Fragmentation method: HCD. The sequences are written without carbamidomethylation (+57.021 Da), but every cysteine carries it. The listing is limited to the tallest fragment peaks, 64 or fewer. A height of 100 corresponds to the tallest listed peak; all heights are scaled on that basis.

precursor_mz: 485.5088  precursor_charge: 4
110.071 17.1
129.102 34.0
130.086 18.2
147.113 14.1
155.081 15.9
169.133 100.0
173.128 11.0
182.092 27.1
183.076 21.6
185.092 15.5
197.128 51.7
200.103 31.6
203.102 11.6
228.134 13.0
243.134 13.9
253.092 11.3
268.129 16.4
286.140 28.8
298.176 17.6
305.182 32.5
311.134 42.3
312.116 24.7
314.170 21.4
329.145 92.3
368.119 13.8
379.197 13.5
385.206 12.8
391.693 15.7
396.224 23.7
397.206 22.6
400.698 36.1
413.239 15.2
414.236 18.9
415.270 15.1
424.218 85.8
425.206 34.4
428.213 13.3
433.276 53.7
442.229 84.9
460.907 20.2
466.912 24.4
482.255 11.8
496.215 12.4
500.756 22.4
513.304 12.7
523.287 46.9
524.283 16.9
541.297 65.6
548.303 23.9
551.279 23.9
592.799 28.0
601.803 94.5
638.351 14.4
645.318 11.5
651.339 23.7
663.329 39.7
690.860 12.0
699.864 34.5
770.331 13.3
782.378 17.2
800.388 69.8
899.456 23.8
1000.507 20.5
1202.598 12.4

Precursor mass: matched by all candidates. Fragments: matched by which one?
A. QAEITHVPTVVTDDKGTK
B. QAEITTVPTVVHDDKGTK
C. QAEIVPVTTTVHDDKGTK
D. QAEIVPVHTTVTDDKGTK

Choice C (QAEIVPVTTTVHDDKGTK). b and y ions with a match: 8 for A, 11 for B, 21 for C and 15 for D.

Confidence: very high
Fragment annotation: y1 147.11 | y3 305.18 | y4 433.28 | y5 548.30 | y6 663.33 | y7 800.39 | y7++ 400.70 | y8 899.46 | y9 1000.51 | y9++ 500.76 | y10++ 551.28 | y11 1202.60 | y11++ 601.80 | y12++ 651.34 | y13++ 699.86 | y13+++ 466.91 | b2 200.10 | b3 329.15 | b4 442.23 | b5 541.30 | b6 638.35 | y1-H2O 129.10 | y1-NH3 130.09 | y4-H2O 415.27 | y6-H2O 645.32 | y7-H2O 782.38 | y7-H2O++ 391.69 | y11-H2O++ 592.80 | y13-H2O++ 690.86 | b2-H2O 182.09 | b2-NH3 183.08 | b3-H2O 311.13 | b3-NH3 312.12 | b4-H2O 424.22 | b4-NH3 425.21 | b5-H2O 523.29 | a4 414.24 | a5 513.30 | int(VP-CO) 169.13 | int(TT-H2O) 185.09 | int(VP) 197.13 | int(TT) 203.10 | int(EI) 243.13 | int(HD) 253.09 | int(PVT) 298.18 | int(AEI) 314.17 | int(HDD) 368.12 | int(AEIV) 413.24 | int(HDDK) 496.22 | imm(H) 110.07